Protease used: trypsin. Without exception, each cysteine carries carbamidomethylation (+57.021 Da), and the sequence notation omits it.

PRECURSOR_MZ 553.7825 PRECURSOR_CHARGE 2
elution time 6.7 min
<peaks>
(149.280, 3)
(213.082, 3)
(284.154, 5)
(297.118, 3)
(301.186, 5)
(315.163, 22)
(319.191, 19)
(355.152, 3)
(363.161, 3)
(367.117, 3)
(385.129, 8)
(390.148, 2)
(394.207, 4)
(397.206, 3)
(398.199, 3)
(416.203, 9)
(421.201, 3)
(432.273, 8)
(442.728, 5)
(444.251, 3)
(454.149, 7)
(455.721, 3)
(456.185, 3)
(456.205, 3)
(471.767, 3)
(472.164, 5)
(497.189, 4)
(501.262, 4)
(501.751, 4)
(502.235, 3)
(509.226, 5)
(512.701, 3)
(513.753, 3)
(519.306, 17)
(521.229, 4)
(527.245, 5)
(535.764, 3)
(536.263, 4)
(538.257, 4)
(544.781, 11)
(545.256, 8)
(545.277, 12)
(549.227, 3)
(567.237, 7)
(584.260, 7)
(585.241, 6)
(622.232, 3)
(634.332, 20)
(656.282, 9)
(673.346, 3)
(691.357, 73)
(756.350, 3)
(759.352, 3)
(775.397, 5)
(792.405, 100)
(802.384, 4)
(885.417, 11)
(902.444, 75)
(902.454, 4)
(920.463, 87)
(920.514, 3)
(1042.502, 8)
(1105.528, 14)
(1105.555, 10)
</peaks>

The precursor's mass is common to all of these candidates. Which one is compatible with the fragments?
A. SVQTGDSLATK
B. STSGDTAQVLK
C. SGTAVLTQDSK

Answer: A

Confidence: 0.99
Peak annotations: {"792.405": "y8", "920.463": "y9", "691.357": "y7", "315.163": "b3", "634.332": "y6", "319.191": "y3", "519.306": "y5", "545.277": "prec-NH3++", "544.781": "prec-H2O++", "416.203": "b4", "432.273": "y4", "301.186": "y3-H2O", "501.751": "y10-NH3++", "501.262": "y10-H2O++", "902.454": "y9-H2O", "456.205": "b5-NH3", "673.346": "y7-H2O", "398.199": "b4-H2O"}